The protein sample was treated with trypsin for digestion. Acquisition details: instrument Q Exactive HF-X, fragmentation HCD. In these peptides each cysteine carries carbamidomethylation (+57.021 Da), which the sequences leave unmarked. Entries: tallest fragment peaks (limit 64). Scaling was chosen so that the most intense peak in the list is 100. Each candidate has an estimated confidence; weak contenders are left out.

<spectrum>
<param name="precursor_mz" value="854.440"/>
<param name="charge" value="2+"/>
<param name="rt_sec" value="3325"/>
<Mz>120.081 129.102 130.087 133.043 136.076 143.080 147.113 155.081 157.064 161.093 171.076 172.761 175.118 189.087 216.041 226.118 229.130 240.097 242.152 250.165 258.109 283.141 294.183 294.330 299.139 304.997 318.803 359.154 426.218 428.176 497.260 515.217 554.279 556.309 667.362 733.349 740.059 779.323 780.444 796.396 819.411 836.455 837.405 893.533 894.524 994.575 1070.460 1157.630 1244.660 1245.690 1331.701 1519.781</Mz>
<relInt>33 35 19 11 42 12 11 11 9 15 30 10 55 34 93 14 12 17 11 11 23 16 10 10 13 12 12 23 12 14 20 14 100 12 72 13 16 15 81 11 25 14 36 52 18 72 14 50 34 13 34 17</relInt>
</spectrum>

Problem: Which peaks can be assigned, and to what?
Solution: 175.118 y1 +R, 426.218 y3 +HN, 497.260 y4 +A, 554.279 y5 +G, 667.362 y6 +L, 780.444 y7 +L, 893.533 y8 +I, 994.575 y9 +T, 1157.630 y10 +Y, 1244.660 y11 +S, 1331.701 y12 +S, 1519.781 y14 +ST, 189.087 b2 +ST, 171.076 b2-H2O, 258.109 b3-H2O, 359.154 b4-H2O, 161.093 a2, 136.076 imm Y

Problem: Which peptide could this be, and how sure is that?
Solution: STSTSSYTILLGAHNR (high)

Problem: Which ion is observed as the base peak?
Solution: For m/z 554.279, the assignment is y5: the last 5 residues (GAHNR), charge 1+.

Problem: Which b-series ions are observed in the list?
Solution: b2.